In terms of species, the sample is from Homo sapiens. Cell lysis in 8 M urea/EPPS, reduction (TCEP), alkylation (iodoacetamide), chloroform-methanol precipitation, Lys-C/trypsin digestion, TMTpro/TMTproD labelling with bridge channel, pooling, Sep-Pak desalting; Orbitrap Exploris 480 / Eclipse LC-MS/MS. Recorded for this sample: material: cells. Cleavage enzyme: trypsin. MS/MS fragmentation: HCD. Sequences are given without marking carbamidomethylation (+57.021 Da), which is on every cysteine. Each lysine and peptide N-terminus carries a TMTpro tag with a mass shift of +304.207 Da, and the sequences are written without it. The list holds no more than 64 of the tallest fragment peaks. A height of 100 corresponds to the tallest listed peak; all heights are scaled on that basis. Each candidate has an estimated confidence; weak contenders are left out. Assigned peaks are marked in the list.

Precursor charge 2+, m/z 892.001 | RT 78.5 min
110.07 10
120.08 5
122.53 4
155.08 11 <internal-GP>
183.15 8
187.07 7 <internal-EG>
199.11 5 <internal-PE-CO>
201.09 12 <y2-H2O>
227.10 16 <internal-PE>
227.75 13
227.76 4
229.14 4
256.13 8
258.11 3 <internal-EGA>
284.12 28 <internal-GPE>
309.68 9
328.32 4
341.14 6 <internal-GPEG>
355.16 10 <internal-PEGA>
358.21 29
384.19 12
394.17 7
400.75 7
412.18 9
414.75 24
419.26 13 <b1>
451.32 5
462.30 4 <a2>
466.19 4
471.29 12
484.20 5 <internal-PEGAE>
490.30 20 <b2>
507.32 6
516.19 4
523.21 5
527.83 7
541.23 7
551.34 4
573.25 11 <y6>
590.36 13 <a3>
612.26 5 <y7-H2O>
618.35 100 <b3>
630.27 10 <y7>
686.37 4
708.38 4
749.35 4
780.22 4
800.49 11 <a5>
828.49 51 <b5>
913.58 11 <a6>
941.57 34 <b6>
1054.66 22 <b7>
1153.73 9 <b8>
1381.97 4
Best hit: NAQPLLLVGPEGAEA
How sure: 99%
PTMs: only the fixed ones; Molecular formula: C73[13C]7H132N18[15N]2O25; Calculated mass: 1781.9848 Da; Bond coverage: 8 of 14; Source protein: Tripartite motif-containing protein 72 (TRIM72, Q6ZMU5); Location: 463-477; Taxon: Homo sapiens; Order not shown by the fragments: P4-L5, P10-A15